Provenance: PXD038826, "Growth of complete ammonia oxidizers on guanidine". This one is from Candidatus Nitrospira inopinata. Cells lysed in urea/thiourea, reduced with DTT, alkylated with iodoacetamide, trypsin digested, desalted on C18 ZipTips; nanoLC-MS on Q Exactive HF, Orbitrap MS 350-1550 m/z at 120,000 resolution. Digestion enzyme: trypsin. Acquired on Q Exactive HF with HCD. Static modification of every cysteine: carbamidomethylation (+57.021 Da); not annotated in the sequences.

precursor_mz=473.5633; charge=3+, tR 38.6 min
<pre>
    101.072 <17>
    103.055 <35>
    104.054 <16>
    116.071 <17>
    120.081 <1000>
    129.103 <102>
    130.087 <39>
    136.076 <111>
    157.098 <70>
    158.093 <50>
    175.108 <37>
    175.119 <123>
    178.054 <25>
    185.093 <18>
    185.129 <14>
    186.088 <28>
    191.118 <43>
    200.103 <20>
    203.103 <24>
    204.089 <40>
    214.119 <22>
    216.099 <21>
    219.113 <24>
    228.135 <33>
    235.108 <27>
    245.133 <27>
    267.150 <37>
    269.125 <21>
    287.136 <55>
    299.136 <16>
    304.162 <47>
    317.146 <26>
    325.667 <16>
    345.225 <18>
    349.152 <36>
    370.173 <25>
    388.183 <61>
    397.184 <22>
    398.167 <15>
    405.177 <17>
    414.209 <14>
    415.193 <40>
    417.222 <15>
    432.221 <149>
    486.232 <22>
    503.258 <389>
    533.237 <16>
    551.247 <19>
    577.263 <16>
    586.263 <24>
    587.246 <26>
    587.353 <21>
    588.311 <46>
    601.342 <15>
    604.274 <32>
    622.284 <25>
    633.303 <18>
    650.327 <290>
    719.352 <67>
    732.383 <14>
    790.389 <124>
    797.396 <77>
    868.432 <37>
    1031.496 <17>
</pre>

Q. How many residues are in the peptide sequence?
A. 12 amino acid residues.

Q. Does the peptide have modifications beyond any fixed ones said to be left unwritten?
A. None.

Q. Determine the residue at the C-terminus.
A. R = arginine.

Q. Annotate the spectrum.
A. 175.119 = y(1), 304.162 = y(2), 432.221 = y(3), 503.258 = y(4), 650.327 = y(5), 325.667 = y(5)^2, 797.396 = y(6), 868.432 = y(7), 1031.496 = y(8), 203.103 = b(2), 317.146 = b(3), 388.183 = b(4), 551.247 = b(5), 622.284 = b(6), 158.093 = y(1)-NH3, 287.136 = y(2)-NH3, 414.209 = y(3)-H2O, 415.193 = y(3)-NH3, 486.232 = y(4)-NH3, 633.303 = y(5)-NH3, 185.093 = b(2)-H2O, 299.136 = b(3)-H2O, 370.173 = b(4)-H2O, 533.237 = b(5)-H2O, 604.274 = b(6)-H2O, 175.108 = a(2), 186.088 = int(NA), 191.118 = int(AF-CO), 200.103 = int(AQ), 216.099 = int(TN), 219.113 = int(AF), 235.108 = int(AY), 349.152 = int(NAY), 101.072 = immonium Q, 120.081 = immonium F, 136.076 = immonium Y

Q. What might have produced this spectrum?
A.
1. TTNAYAFFAQER (confidence 0.99)

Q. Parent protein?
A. Putative Iron(III) dicitrate transport protein FecA (NITINOP_1884, A0A0S4KUJ1), residues 461 to 472.